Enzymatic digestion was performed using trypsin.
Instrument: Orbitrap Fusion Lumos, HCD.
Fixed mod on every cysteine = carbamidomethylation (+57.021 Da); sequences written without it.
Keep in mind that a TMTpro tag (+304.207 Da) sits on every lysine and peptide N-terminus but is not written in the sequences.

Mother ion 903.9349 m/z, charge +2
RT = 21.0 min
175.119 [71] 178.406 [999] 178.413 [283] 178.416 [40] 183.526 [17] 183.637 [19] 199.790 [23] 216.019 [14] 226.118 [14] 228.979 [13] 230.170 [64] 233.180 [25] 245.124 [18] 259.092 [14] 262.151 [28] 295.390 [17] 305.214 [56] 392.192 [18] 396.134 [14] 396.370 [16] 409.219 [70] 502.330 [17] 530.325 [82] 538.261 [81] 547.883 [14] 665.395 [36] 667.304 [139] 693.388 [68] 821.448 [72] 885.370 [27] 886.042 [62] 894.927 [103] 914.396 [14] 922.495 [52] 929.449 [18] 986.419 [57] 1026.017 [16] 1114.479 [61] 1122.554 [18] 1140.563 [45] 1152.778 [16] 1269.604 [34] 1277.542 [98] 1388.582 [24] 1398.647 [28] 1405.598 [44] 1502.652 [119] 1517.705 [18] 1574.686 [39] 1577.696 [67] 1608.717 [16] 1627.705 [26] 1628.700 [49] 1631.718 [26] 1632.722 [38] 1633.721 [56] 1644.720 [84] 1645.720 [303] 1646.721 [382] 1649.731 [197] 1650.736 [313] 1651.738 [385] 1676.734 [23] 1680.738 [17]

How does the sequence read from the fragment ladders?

Precursor m/z 903.9349 at 2+ works out to 1805.855 Da neutral mass.

The y ladder begins at 19.018 (water plus a proton) and is read from the C-terminus:
y1 175.119: +156.101 = R
y2 262.151: +87.032 = S
y3 409.219: +147.068 = F
y4 538.261: +129.042 = E
y5 667.304: +129.043 = E
y(n) 885.370: +218.066 = perhaps A + M(+15.99), or M + S (order unknown)
y(n) 986.419: +101.049 = T
y(n) 1114.479: +128.060 = Q
y(n) 1277.542: +163.063 = Y
y(n) 1405.598: +128.056 = Q
From the last y ion to the intact peptide (MH+): 401.26 = P with the terminal +304.21

b ladder, starting at 1.007 for a proton, read from the N-terminus:
b2 530.325: +529.318 = perhaps P + Q, after taking off the terminal +304.21 (order unknown)
b3 693.388: +163.063 = Y
b4 821.448: +128.060 = Q
b5 922.495: +101.047 = T
b(n) 1140.563: +218.068 = perhaps A + M(+15.99), or M + S (order unknown)
b(n) 1269.604: +129.041 = E
b(n) 1398.647: +129.043 = E
Gap from the last b ion to MH+ - H2O: 390.20 = residues not identified by this step

These steps get as far as PQYQT[218.068]EEFSR, leaving the gaps open.

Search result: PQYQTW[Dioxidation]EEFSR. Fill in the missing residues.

W[Dioxidation] accounts for the 218.068 gap (calc. 218.069).
The peptide's calculated mass is 1805.855 Da.

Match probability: 90%
Fragment annotation:
175.119 → y1
245.124 → y2-NH3
262.151 → y2
305.214 → tag ion
392.192 → y3-NH3
409.219 → y3
502.330 → a2
530.325 → b2
538.261 → y4
665.395 → a3
667.304 → y5
693.388 → b3
821.448 → b4
885.370 → y6
894.927 → p-H2O^2+
922.495 → b5
986.419 → y7
1114.479 → y8
1122.554 → b6-H2O
1140.563 → b6
1269.604 → b7
1277.542 → y9
1388.582 → y10-NH3
1398.647 → b8
1405.598 → y10